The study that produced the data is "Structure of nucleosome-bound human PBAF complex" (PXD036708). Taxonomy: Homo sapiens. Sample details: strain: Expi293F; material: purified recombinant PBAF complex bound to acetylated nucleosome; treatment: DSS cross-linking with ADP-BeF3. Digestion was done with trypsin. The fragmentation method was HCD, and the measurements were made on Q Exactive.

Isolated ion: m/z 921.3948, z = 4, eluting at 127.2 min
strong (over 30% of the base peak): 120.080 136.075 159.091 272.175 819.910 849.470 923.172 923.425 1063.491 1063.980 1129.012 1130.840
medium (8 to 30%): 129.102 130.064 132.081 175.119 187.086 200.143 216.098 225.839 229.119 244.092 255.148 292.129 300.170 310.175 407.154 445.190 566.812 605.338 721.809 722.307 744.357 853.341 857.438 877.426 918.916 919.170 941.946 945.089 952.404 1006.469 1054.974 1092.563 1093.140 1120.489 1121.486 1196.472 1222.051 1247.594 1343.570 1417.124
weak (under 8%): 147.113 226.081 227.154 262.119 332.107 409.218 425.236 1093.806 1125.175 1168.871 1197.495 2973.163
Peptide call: YQDIDSMVEDFVM[Oxidation]MFNNAC[Carbamidomethyl]TYNEPESLIYK 45%; or YQDIDSMVEDFVMM[Oxidation]FNNAC[Carbamidomethyl]TYNEPESLIYK 45%
These differ only in where the modification sits.
From protein: Protein polybromo-1 (PBRM1, Q86U86) | Position in protein: 718-747 | Protein's organism: Homo sapiens
Assigned peaks, assuming the first:
imm(F): 120.080
y1-H2O: 129.102
imm(Y): 136.075
y1: 147.113
b2: 292.129
y2: 310.175
b3: 407.154
y7^2: 425.236
b6: 722.307
y7: 849.470
b7: 853.341
b8: 952.404
y9: 1092.563
b10: 1196.472